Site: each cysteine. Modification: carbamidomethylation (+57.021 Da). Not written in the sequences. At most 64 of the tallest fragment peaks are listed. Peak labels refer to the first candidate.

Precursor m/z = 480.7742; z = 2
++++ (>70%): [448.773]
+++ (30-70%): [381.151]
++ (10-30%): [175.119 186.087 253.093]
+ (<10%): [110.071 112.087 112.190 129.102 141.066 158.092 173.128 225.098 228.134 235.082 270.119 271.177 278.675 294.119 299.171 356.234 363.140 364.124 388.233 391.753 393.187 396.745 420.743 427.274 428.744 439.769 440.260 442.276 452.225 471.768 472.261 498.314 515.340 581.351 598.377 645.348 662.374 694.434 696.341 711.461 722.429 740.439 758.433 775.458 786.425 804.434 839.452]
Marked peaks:
- y1+, 175.119
- y4+, 515.340
- y5+, 662.374
- y6+, 775.458
- y6++, 388.233
- b2+, 186.087
- b3+, 299.171
- b7+, 786.425
- y3-NH3+, 427.274
- y4-NH3+, 498.314
- y5-CH4SO+, 598.377
- y5-NH3+, 645.348
- y6-CH4SO+, 711.461
- y6-NH3+, 758.433
- y6-CH4SO++, 356.234
- b7-CH4SO+, 722.429
- a2+, 158.092
- a3+, 271.177
- precursor-CH4SO++, 448.773
- precursor-H2O++, 471.768
- precursor-NH3++, 472.261
- Imm-R-NH3, 112.087
Candidate sequences:
1. NAIM(ox)AIRR (99%)
Intensity explained: 60%
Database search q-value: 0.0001
Protein: Isocitrate dehydrogenase [NAD] subunit gamma, mitochondrial (IDH3G, P51553)
Residues: 102-109
Observed mass: 959.534 Da
Order not shown by the fragments: N1-A2, A5-R7

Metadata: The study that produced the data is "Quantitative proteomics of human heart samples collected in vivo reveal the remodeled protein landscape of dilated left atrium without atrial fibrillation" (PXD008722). The sample analysed here came from Homo sapiens. The sample: material: right atrium biopsy; clinical group: mitral valve regurgitation; fraction: 9. The protease used was trypsin. Tandem mass spectra were obtained on Q Exactive by means of HCD fragmentation.